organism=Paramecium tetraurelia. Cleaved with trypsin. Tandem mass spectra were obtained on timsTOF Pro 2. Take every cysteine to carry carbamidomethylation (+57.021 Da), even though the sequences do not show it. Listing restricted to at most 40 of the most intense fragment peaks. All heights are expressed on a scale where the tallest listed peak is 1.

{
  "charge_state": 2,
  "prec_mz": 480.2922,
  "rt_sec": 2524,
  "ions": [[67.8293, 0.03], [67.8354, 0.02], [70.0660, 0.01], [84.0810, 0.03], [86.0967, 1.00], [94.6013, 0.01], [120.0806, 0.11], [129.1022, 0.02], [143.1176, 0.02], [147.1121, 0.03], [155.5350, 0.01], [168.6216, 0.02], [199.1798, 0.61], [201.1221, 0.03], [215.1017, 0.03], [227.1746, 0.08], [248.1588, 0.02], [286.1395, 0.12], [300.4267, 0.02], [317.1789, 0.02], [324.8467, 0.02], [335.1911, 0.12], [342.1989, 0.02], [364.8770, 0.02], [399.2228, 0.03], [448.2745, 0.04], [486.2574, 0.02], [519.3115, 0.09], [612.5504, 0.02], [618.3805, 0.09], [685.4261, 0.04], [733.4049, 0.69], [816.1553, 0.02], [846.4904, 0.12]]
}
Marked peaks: y1 +K at 147.1121 | y2 +T at 248.1588 | y3 +S at 335.1911 | y4 +L at 448.2745 | y5 +A at 519.3115 | y6 +V at 618.3805 | y7 +D at 733.4049 | y8 +I at 846.4904 | b2 +II at 227.1746 | b3 +D at 342.1989 | y1-H2O at 129.1022 | y3-H2O at 317.1789 | a2 at 199.1798 | internal LS at 201.1221 | internal DV at 215.1017 | internal DVA at 286.1395 | internal IDVA at 399.2228 | Imm-K-NH3 at 84.0810 | Imm-L/I at 86.0967
Top candidate: IIDVALSTK
P(correct): 0.99
Modifications: none | Error: -0.1 ppm | Explained intensity: 89% | Observed mass: 958.570 Da | Stretches of unproven order: none